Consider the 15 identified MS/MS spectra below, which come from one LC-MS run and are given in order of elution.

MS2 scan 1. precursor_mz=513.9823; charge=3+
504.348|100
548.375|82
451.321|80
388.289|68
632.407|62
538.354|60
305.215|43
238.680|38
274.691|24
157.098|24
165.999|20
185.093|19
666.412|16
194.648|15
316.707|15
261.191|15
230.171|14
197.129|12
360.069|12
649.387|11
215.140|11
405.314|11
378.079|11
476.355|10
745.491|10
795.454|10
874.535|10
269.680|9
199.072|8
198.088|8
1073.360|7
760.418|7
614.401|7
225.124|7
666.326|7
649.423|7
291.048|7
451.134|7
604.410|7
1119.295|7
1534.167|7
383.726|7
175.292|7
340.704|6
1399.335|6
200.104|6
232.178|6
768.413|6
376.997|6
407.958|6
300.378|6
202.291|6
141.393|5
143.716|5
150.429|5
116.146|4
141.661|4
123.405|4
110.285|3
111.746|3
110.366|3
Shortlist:
#1 K(+304.21)AQLEQSK(+304.21), fairly high
Bonds covered: 6 of 7
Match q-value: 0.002
Source protein: Spectrin beta chain, erythrocytic (Sptb, P15508)
Order not fixed by the main ion series: K1-A2
Fragment ions: 504.348 = b2, 451.321 = y1, 632.407 = b3, 538.354 = y2, 305.215 = intact tag, 666.412 = y3, 316.707 = b3^2, 649.387 = y3-17, 405.314 = a1, 476.355 = a2, 745.491 = b4, 795.454 = y4, 874.535 = b5, 269.680 = y2^2, 614.401 = b3-18, 604.410 = a3, 200.104 = AQ internal

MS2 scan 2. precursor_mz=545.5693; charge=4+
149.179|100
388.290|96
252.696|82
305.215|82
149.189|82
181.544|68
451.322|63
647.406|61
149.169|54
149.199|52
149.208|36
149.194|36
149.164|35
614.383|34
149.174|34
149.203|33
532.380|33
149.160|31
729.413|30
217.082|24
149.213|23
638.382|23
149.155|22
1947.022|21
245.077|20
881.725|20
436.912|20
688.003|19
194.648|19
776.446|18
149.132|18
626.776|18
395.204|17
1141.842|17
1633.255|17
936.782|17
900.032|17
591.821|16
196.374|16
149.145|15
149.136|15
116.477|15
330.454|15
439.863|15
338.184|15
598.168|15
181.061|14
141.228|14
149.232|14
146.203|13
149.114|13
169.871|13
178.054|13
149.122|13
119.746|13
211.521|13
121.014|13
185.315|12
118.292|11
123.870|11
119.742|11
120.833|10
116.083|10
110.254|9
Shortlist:
#1 K(+304.21)VDEQNK(+304.21)DYK(+304.21), fairly high
Bonds covered: 7 of 9
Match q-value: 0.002
Source protein: Unconventional myosin-Va (Myo5a, Q99104)
Order not fixed by the main ion series: K1-V2, N6-K7
Fragment ions: 305.215 = intact tag, 451.322 = y1, 647.406 = b3, 614.383 = y2, 532.380 = b2, 729.413 = y3, 638.382 = y5^2, 776.446 = b4

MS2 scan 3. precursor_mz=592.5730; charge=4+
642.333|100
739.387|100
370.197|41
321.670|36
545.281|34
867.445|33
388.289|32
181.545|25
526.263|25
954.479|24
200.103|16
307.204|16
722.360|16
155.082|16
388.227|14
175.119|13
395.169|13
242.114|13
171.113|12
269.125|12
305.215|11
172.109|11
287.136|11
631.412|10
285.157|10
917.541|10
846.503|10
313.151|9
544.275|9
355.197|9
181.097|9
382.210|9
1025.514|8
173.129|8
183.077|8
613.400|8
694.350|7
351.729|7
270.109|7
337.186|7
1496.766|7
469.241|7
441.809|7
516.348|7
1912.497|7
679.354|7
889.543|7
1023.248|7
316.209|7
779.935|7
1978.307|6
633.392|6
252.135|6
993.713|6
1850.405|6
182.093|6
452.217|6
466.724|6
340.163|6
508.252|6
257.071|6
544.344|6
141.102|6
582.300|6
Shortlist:
#1 QASISGPAPTK(+304.21)ASGAPPGGQQR, high
Bonds covered: 11 of 21
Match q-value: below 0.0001
Source protein: Synapsin-1 (Syn1, O88935)
Order not fixed by the main ion series: Q1-A2, I4-G6, P7-P9, T10-K11, G14-A15, G18-Q21
Fragment ions: 642.333 = y6, 739.387 = y7, 370.197 = y7^2, 321.670 = y6^2, 545.281 = y5, 867.445 = y9, 526.263 = b6-18, 954.479 = y10, 200.103 = b2, 722.360 = y7-17, 155.082 = GP internal, 175.119 = y1, 242.114 = SGP internal, 269.125 = b3-18, 305.215 = intact tag, 172.109 = a2, 287.136 = b3, 631.412 = PTK(+304.21) internal, 846.503 = PTK(+304.21)ASG internal, 313.151 = SGPA internal, 544.275 = b6, 355.197 = ISGP internal, 382.210 = b4-18, 1025.514 = y11, 183.077 = b2-17, 613.400 = PTK(+304.21)-18 internal, 694.350 = b8-18, 270.109 = b3-17, 469.241 = b5-18, 779.935 = y13^2, 252.135 = PPG internal, 182.093 = b2-18, 340.163 = PGGQ internal

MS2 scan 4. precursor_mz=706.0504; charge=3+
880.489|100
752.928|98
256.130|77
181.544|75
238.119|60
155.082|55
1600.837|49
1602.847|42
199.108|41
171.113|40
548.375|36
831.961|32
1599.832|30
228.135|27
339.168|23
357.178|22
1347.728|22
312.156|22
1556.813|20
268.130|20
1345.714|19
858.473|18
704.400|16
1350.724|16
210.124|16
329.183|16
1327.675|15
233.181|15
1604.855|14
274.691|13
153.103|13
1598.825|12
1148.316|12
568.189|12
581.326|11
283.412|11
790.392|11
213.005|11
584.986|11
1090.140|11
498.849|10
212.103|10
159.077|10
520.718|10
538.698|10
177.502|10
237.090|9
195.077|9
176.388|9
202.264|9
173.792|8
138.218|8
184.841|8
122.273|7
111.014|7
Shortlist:
#1 TPGTPGTPSYPRTPGTPK(+304.21), fairly high
Bonds covered: 7 of 17
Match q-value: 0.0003
Source protein: Microtubule-associated protein 2 (Map2, P20357)
Order not fixed by the main ion series: T1-P2, G6-T7, S9-T16, P17-K18
Fragment ions: 880.489 = y14^2, 752.928 = y11^2, 256.130 = b3, 238.119 = b3-18, 155.082 = PG internal, 199.108 = b2, 171.113 = a2, 548.375 = y2, 831.961 = y13^2, 228.135 = a3, 339.168 = b4-18, 357.178 = b4, 704.400 = y10^2, 329.183 = a4, 274.691 = y2^2, 159.077 = GT internal

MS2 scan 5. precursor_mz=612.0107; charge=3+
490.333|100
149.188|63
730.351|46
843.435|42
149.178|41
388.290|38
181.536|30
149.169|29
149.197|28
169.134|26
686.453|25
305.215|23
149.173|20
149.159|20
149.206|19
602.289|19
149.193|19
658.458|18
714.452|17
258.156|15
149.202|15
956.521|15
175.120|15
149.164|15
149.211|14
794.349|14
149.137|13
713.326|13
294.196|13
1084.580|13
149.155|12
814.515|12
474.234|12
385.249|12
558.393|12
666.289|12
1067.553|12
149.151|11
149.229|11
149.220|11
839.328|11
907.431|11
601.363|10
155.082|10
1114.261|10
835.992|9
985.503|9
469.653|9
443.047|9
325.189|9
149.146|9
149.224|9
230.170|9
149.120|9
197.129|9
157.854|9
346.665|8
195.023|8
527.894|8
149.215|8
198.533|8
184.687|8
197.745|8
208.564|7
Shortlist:
#1 K(+304.21)GPVQLIQQSEM(+15.99)R, fairly high
Bonds covered: 8 of 12
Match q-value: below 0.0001
Source protein: BTB/POZ domain-containing protein KCTD16 (Kctd16, Q5DTY9)
Order not fixed by the main ion series: K1-G2, Q9-M12
Fragment ions: 490.333 = b2, 730.351 = y6-64, 843.435 = y7-64, 686.453 = b4, 305.215 = intact tag, 602.289 = y5-64, 658.458 = a4, 258.156 = y2-64, 956.521 = y8-64, 175.120 = y1, 794.349 = y6, 294.196 = b3^2, 1084.580 = y9-64, 814.515 = b5, 474.234 = y4-64, 666.289 = y5, 907.431 = y7

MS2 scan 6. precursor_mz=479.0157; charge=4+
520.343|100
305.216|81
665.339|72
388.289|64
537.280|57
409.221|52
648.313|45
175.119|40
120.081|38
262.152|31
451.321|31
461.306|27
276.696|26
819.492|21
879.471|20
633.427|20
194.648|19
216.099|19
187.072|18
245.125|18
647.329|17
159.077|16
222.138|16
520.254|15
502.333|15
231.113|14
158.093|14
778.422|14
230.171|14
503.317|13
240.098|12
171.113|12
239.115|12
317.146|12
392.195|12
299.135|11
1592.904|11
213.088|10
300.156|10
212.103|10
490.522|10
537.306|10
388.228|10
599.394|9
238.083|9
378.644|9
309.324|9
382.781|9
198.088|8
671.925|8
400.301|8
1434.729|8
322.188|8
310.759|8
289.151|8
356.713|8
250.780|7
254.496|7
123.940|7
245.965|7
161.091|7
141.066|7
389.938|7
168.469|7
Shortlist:
#1 SK(+304.21)LGESQTLQQFSR, high
Bonds covered: 10 of 13
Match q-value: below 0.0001
Source protein: Spectrin alpha chain, non-erythrocytic 1 (Sptan1, P16546)
Order not fixed by the main ion series: S1-K2, G4-E5, S6-Q7
Fragment ions: 520.343 = b2, 305.216 = intact tag, 665.339 = y5, 537.280 = y4, 409.221 = y3, 648.313 = y5-17, 175.119 = y1, 120.081 = immonium F, 262.152 = y2, 819.492 = b5, 879.471 = y7, 633.427 = b3, 216.099 = SQ internal, 187.072 = GE internal, 245.125 = y2-17, 647.329 = y5-18, 159.077 = GE-28 internal, 520.254 = y4-17, 502.333 = b2-18, 158.093 = y1-17, 778.422 = y6, 503.317 = b2-17, 171.113 = LG internal, 317.146 = SQT internal, 392.195 = y3-17, 299.135 = SQT-18 internal, 300.156 = LGE internal, 198.088 = SQ-18 internal

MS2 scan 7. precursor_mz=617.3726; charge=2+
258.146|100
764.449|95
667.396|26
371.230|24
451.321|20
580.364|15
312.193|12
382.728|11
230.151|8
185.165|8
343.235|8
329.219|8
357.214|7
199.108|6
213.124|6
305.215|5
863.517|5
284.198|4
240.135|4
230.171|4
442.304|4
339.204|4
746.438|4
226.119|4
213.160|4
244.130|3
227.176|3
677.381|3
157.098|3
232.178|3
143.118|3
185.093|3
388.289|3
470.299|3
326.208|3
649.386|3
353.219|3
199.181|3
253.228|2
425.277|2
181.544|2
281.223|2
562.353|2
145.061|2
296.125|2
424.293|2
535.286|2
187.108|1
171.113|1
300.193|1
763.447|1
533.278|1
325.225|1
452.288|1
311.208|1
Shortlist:
#1 SGILVPSEK(+304.21), high
Bonds covered: 7 of 8
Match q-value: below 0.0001
Source protein: Microtubule-associated protein 2 (Map2, P20357)
Order not fixed by the main ion series: S1-G2
Fragment ions: 258.146 = b3, 764.449 = y4, 667.396 = y3, 371.230 = b4, 451.321 = y1, 580.364 = y2, 382.728 = y4^2, 230.151 = a3, 185.165 = LV-28 internal, 343.235 = a4, 305.215 = intact tag, 863.517 = y5, 284.198 = GIL internal, 240.135 = b3-18, 442.304 = a5, 746.438 = y4-18, 213.160 = LV internal, 227.176 = IL internal, 157.098 = PS-28 internal, 143.118 = GI-28 internal, 185.093 = PS internal, 470.299 = b5, 649.386 = y3-18, 353.219 = b4-18, 199.181 = IL-28 internal, 562.353 = y2-18, 145.061 = b2, 171.113 = GI internal, 452.288 = b5-18

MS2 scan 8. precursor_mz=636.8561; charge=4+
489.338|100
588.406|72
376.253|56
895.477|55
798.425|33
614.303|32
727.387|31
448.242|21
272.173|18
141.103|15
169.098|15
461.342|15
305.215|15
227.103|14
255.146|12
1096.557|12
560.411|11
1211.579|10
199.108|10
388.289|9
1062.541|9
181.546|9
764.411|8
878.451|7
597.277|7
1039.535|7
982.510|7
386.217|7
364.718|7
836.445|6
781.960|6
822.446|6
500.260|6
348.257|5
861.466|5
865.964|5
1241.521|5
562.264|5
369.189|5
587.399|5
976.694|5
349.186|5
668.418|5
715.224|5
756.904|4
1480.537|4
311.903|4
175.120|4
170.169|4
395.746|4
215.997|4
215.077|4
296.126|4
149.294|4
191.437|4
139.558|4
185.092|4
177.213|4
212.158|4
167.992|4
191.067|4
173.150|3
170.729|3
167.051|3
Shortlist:
#1 (+304.21)-AIVPESK(+304.21)N(+0.98)GGSPALNNNPR, high
Bonds covered: 17 of 18
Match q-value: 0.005
Source protein: Phospholipid phosphatase 3 (Plpp3, Q99JY8)
Order not fixed by the main ion series: P4-E5
Fragment ions: 489.338 = b2, 588.406 = b3, 376.253 = b1, 895.477 = y8, 798.425 = y7, 614.303 = y5, 727.387 = y6, 448.242 = y8^2, 272.173 = y2, 141.103 = PA-28 internal, 169.098 = PA internal, 461.342 = a2, 305.215 = intact tag, 227.103 = PE internal, 255.146 = y2-17, 1096.557 = y11, 560.411 = a3, 1211.579 = y12, 199.108 = PE-28 internal, 764.411 = ESK(+304.21)N(+0.98) internal, 878.451 = y8-17, 597.277 = y5-17, 1039.535 = y10, 982.510 = y9, 386.217 = y3, 781.960 = b10^2, 822.446 = y13^2, 500.260 = y4, 348.257 = a1, 861.466 = PESK(+304.21)N(+0.98) internal, 865.964 = y14^2, 369.189 = y3-17, 175.120 = y1, 185.092 = SP internal

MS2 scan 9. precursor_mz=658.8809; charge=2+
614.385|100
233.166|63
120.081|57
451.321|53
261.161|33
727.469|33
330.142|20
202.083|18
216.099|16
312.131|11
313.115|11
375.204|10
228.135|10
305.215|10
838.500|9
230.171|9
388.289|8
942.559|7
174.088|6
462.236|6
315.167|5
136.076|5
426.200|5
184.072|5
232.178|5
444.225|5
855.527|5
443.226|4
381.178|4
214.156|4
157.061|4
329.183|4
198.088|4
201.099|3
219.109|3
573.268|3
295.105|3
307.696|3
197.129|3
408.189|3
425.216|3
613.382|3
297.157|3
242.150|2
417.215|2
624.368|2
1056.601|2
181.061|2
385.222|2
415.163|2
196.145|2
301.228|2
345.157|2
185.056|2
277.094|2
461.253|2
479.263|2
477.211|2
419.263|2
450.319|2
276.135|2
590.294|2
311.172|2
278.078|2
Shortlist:
#1 FLNSQIYK(+304.21), high
Bonds covered: 6 of 7
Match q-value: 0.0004
Source protein: Regulator of G-protein signaling 17 (Rgs17, Q9QZB0)
Order not fixed by the main ion series: F1-L2
Fragment ions: 614.385 = y2, 233.166 = a2, 120.081 = immonium F, 451.321 = y1, 261.161 = b2, 727.469 = y3, 330.142 = NSQ internal, 202.083 = NS internal, 216.099 = SQ internal, 312.131 = NSQ-18 internal, 375.204 = b3, 228.135 = LN internal, 305.215 = intact tag, 838.500 = y4-17, 942.559 = y5, 174.088 = NS-28 internal, 462.236 = b4, 315.167 = LNS internal, 136.076 = immonium Y, 184.072 = NS-18 internal, 444.225 = b4-18, 855.527 = y4, 443.226 = LNSQ internal, 214.156 = QI-28 internal, 329.183 = SQI internal, 198.088 = SQ-18 internal, 573.268 = b5-17, 297.157 = LNS-18 internal, 242.150 = QI internal, 1056.601 = y6, 590.294 = b5, 311.172 = SQI-18 internal

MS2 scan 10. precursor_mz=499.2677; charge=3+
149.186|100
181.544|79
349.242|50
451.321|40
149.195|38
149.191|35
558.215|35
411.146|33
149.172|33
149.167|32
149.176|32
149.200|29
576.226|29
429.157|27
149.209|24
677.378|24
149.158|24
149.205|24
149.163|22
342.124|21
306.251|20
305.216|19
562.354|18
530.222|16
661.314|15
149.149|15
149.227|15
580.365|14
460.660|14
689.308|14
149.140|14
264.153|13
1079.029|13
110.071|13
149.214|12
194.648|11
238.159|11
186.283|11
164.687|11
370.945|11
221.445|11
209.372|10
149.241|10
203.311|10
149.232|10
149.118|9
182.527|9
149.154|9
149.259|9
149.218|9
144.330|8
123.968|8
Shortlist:
#1 TCHSFIINEK(+304.21), high
Bonds covered: 6 of 9
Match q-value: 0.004
Source protein: Eukaryotic translation initiation factor 3 subunit C (Eif3c, Q8R1B4)
Order not fixed by the main ion series: T1-H3, I7-N8
Fragment ions: 451.321 = y1, 558.215 = b5-18, 411.146 = b4-18, 576.226 = b5, 429.157 = b4, 677.378 = y3-17, 342.124 = b3, 305.216 = intact tag, 562.354 = y2-18, 661.314 = a6, 580.365 = y2, 689.308 = b6, 110.071 = immonium H

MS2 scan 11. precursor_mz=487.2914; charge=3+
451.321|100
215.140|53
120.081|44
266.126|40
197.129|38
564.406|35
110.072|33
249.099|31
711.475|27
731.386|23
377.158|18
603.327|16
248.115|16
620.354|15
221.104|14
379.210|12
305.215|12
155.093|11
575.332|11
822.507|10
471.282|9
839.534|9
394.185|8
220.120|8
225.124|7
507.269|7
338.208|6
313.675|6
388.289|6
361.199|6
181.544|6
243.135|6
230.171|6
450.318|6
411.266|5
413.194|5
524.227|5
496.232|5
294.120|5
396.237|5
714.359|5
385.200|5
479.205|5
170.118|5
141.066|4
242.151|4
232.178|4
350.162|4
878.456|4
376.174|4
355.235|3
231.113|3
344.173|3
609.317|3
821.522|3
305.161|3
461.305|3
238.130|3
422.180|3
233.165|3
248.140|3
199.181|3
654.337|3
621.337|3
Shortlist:
#1 ELLQHQFLK(+304.21), high
Bonds covered: 5 of 8
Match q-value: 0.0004
Source protein: Serine/threonine-protein kinase PAK 1 (Pak1, O88643)
Order not fixed by the main ion series: E1-L2, L3-H5
Fragment ions: 451.321 = y1, 215.140 = a2, 120.081 = immonium F, 266.126 = QH internal, 564.406 = y2, 110.072 = immonium H, 711.475 = y3, 731.386 = b6-18, 603.327 = b5-18, 379.210 = LQH internal, 305.215 = intact tag, 822.507 = y4-17, 839.534 = y4, 394.185 = QHQ internal, 225.124 = b2-18, 507.269 = LQHQ internal, 338.208 = b3-18, 243.135 = b2, 413.194 = HQF internal, 242.151 = LQ internal, 878.456 = b7-18, 355.235 = LLQ internal, 821.522 = y4-18, 238.130 = QH-28 internal, 621.337 = b5

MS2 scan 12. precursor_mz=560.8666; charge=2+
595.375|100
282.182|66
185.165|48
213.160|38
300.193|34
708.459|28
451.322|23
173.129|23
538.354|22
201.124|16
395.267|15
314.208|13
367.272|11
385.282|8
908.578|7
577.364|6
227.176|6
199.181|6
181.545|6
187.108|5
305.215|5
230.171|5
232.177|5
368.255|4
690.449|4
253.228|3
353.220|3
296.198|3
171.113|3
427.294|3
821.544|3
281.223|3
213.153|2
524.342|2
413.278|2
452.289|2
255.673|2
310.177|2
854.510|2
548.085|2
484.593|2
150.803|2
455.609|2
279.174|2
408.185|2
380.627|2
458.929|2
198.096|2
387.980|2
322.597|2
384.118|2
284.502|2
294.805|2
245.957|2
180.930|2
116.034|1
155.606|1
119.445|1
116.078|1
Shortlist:
#1 LVSLIGSK(+304.21), high
Bonds covered: 6 of 7
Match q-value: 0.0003
Source protein: Proteasome subunit alpha type-1 (Psma1, Q9R1P4)
Order not fixed by the main ion series: L1-V2
Fragment ions: 595.375 = y3, 282.182 = b3-18, 185.165 = a2, 213.160 = b2, 300.193 = b3, 708.459 = y4, 451.322 = y1, 173.129 = SL-28 internal, 538.354 = y2, 201.124 = SL internal, 395.267 = b4-18, 314.208 = SLI internal, 385.282 = a4, 908.578 = y6, 577.364 = y3-18, 227.176 = LI internal, 199.181 = LI-28 internal, 187.108 = VS internal, 305.215 = intact tag, 690.449 = y4-18, 296.198 = SLI-18 internal, 171.113 = IG internal, 821.544 = y5, 413.278 = b4

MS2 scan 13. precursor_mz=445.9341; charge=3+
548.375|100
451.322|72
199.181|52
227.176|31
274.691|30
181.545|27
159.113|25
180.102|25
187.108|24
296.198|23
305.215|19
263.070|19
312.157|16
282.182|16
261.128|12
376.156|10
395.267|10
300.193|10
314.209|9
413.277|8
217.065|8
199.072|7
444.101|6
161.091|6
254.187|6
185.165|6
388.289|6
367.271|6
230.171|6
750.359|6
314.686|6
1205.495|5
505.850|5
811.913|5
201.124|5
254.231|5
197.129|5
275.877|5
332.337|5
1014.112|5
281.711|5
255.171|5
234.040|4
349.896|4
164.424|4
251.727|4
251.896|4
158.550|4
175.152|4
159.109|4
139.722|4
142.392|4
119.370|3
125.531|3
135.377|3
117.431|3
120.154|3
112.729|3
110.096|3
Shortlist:
#1 LLSVLM(+15.99)DPK(+304.21), high
Bonds covered: 5 of 8
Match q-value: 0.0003
Source protein: Rho GTPase-activating protein 26 (Arhgap26, Q6ZQ82)
Order not fixed by the main ion series: L5-D7
Fragment ions: 548.375 = y2, 451.322 = y1, 199.181 = a2, 227.176 = b2, 274.691 = y2^2, 159.113 = SV-28 internal, 187.108 = SV internal, 296.198 = b3-18, 305.215 = intact tag, 263.070 = M(+15.99)D internal, 282.182 = LSV-18 internal, 261.128 = LM(+15.99) internal, 376.156 = LM(+15.99)D internal, 395.267 = b4-18, 300.193 = LSV internal, 314.209 = b3, 413.277 = b4, 201.124 = LS internal

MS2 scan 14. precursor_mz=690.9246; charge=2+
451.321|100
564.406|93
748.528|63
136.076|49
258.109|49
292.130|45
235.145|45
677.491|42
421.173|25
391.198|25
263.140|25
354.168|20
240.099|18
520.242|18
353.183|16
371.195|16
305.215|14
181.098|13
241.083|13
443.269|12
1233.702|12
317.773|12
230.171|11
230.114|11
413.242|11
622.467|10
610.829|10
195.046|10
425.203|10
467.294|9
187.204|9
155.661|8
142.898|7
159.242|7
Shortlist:
#1 VYQEIAILK(+304.21), high
Bonds covered: 7 of 8
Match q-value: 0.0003
Order not fixed by the main ion series: V1-Y2
Fragment ions: 451.321 = y1, 564.406 = y2, 748.528 = y4, 136.076 = immonium Y, 258.109 = QE internal, 292.130 = YQ internal, 235.145 = a2, 677.491 = y3, 421.173 = YQE internal, 391.198 = b3, 263.140 = b2, 240.099 = QE-18 internal, 520.242 = b4, 353.183 = QEI-18 internal, 371.195 = QEI internal, 305.215 = intact tag, 230.114 = QE-28 internal

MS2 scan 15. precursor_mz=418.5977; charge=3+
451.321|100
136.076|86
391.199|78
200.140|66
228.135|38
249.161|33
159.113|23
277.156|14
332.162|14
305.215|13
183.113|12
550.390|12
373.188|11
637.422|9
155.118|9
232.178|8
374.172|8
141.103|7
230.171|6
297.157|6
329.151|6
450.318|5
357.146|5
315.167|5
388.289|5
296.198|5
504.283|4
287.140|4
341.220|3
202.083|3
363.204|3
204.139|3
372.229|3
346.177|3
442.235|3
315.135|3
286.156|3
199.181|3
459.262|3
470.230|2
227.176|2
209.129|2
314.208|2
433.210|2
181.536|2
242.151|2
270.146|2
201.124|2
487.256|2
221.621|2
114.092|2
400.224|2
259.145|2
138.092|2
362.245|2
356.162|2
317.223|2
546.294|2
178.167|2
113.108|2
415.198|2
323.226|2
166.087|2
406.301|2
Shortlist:
#1 NLYIISVK(+304.21), high
Bonds covered: 6 of 7
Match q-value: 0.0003
Source protein: Large ribosomal subunit protein uL14 (Rpl23, P62830)
Order not fixed by the main ion series: N1-L2
Fragment ions: 451.321 = y1, 136.076 = immonium Y, 391.199 = b3, 200.140 = a2, 228.135 = b2, 249.161 = LY-28 internal, 277.156 = LY internal, 305.215 = intact tag, 183.113 = IS-18 internal, 550.390 = y2, 373.188 = b3-18, 637.422 = y3, 374.172 = b3-17, 296.198 = IIS-18 internal, 504.283 = b4, 363.204 = a3, 199.181 = II-28 internal, 227.176 = II internal, 314.208 = IIS internal, 201.124 = IS internal, 487.256 = b4-17

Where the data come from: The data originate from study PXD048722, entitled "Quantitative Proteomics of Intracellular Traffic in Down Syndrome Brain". Organism: Mus musculus. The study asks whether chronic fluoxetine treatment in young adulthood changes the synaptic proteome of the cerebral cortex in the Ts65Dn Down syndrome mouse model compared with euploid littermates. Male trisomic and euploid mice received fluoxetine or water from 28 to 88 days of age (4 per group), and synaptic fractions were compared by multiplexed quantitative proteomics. Experimental condition: strain: Ts65Dn x B6C3F1 offspring; material: cerebral cortex synaptic fraction; extract: Triton-insoluble synaptic fraction. The digest was prepared with trypsin. Note that the instrument was Orbitrap Fusion.